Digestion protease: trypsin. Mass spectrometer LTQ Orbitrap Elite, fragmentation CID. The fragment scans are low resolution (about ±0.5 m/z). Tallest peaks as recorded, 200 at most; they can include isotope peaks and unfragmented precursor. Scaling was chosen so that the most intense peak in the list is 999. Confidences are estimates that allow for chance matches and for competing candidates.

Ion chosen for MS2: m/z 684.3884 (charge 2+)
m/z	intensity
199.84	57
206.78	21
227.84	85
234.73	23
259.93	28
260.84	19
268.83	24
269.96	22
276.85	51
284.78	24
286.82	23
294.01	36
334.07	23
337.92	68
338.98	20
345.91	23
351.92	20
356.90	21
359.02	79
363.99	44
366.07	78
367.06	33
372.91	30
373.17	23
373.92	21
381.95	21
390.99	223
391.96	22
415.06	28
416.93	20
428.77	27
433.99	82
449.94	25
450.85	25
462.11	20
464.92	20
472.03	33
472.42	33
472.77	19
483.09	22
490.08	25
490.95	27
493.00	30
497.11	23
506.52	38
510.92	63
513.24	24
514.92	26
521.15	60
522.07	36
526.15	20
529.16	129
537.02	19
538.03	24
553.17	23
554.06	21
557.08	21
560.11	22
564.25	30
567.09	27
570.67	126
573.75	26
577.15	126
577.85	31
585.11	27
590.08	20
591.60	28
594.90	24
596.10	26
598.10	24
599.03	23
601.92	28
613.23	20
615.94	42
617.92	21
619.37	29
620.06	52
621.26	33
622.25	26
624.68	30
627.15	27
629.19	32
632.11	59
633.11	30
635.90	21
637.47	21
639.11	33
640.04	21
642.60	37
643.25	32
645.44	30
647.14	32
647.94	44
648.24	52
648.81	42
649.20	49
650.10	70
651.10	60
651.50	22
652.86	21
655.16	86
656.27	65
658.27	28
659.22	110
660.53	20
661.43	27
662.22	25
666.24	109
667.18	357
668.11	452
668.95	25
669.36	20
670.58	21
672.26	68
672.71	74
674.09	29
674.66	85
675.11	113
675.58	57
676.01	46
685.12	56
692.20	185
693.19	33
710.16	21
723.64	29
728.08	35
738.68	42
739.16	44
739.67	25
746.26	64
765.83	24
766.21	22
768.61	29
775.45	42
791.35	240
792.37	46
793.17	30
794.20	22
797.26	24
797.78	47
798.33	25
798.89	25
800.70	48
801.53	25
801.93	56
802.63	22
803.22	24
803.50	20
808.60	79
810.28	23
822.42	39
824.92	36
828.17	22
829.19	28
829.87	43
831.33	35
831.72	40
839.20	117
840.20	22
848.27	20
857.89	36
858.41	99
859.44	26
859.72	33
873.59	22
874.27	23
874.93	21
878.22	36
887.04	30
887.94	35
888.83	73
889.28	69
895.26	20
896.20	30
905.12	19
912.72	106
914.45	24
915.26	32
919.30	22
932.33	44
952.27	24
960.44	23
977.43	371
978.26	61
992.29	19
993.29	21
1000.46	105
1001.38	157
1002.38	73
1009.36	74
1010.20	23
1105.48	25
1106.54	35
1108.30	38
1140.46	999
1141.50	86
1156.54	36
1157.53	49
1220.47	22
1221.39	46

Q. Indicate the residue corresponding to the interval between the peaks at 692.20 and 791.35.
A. The match is valine (V): gap 99.15, residue mass 99.07.

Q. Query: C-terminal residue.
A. K, that is, lysine.

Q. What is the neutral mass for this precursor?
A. Result 1366.762 Da; calc: (m/z − 1.00728) × 2.

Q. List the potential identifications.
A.
1) NIYWVYGIVLK, 99%

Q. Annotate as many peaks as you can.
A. y9 (1140.46), y8 (977.43), y7 (791.35), b3 (390.99), y6 (692.20), y5 (529.16), b4 (577.15), y9^2 (570.67), b6 (839.20), precursor-H2O^2 (675.11), b5-NH3 (659.22), y9 M+1 (1141.50), b2 (227.84), y3 (359.02), b8 (1009.36), y8 M+1 (978.26), y7 M+1 (792.37), b7-H2O (878.22), y6 M+1 (693.19), b7 (896.20), y2 (259.93), b8 M+1 (1010.20), b4-NH3 (560.11), b6 M+1 (840.20), b3 M+1 (391.96), b8-NH3 (992.29)

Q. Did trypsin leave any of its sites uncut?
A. There are none.

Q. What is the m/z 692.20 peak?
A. The peak at m/z 692.20 is the ion y6, which here means the last 6 residues (YGIVLK), charge 1+.